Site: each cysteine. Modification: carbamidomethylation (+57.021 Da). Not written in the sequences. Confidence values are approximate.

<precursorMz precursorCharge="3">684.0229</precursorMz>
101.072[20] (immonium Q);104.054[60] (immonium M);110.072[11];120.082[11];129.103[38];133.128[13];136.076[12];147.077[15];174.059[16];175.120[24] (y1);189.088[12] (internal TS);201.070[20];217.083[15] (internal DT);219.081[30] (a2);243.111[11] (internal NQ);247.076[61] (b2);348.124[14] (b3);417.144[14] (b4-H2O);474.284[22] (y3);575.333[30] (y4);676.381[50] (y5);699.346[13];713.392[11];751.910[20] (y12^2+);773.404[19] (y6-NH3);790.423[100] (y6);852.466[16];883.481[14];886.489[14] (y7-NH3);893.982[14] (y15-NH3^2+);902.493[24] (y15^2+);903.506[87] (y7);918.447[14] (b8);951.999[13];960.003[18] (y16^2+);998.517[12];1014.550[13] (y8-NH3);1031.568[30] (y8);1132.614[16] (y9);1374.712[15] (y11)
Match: MDTSIKNQTQLNTTWLR, very high
Modified residues: none
Molecular formula: C87H144N26O29S
Calculated mass: 2049.0313 Da
Precursor error: +7.6 ppm
Share of listed intensity explained: 78%
Protein match: Pseudouridylate synthase 7 homolog (PUS7, Q96PZ0)
Species: Homo sapiens
Measured neutral mass: 2049.047 Da

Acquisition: The sample was sourced from Homo sapiens. Conditions of this sample: extract: whole proteome; method: triplex SILAC (light/medium/heavy), basic reversed-phase fractionation, Q Exactive; silac mix: light DMSO, medium lenalidomide 1 uM, heavy lenalidomide 10 uM; fraction: 13. The peptides result from digestion with trypsin. The peptide ions were fragmented by HCD.